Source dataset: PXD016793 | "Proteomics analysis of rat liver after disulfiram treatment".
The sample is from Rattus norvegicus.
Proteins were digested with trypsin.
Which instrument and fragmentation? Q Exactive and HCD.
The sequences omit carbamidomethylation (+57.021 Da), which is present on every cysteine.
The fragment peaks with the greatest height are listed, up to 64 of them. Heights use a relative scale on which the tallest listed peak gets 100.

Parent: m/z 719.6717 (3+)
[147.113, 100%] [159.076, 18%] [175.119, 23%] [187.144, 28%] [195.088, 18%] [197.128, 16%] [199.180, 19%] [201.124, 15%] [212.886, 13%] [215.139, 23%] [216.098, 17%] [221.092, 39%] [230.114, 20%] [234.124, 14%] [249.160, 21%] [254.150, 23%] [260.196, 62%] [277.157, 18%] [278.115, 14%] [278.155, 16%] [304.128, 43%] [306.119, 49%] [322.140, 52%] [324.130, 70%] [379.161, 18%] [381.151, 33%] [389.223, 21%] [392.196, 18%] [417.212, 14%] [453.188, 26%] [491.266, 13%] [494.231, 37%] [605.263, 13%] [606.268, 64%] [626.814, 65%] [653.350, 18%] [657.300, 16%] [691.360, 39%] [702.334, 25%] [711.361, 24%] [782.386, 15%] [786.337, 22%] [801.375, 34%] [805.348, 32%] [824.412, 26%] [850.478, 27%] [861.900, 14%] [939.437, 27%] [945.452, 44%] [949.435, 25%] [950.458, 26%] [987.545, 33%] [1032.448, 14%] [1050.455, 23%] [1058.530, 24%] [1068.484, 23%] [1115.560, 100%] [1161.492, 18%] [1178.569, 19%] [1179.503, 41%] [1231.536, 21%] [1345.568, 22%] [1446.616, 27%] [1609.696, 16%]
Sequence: YGTLIYTNYEN[Deamidated]GKDDYVK
Probability: 0.99
Elemental formula: C98H141N21O34 | Theoretical neutral mass: 2155.9950 Da | From protein: Glutathione S-transferase P (Gstp1, P04906) | Taxon: Rattus norvegicus | Observed mass: 2155.993 Da
Peaks accounted for: 147.113 y1, 221.092 b2, 304.128 b3-H2O, 322.140 b3, 379.161 int YTN, 417.212 b4-H2O, 711.361 b6, 805.348 y13++, 824.412 y7, 861.900 y14++, 939.437 y8, 1050.455 y9-H2O, 1068.484 y9, 1231.536 y10, 1345.568 y11, 1446.616 y12, 1609.696 y13